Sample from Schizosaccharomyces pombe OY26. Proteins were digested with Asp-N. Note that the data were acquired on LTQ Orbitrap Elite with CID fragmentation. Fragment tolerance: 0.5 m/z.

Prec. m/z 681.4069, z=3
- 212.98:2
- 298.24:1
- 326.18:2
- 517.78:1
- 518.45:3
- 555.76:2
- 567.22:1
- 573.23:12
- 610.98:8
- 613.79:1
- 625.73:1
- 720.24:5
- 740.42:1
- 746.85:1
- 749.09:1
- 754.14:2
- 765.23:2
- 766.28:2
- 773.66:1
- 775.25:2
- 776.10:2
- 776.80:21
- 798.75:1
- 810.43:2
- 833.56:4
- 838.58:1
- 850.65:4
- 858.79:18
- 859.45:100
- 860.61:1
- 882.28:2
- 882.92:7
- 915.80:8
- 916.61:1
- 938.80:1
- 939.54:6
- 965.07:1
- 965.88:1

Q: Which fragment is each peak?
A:
720.24: y6+
754.14: y12++
810.43: y13++ +I
859.45: y14++ +P
573.23: y14+++
915.80: y15++ +I
610.98: y15+++
212.98: b2+ +[Acetyl]-AV
776.80: b13++
882.92: b15++ +LV
939.54: b16++ +L

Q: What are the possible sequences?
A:
1. [Acetyl]-AVIPIEERKFPKTLVLF: firm

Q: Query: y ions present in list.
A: y6, y12, y13, y14 and y15.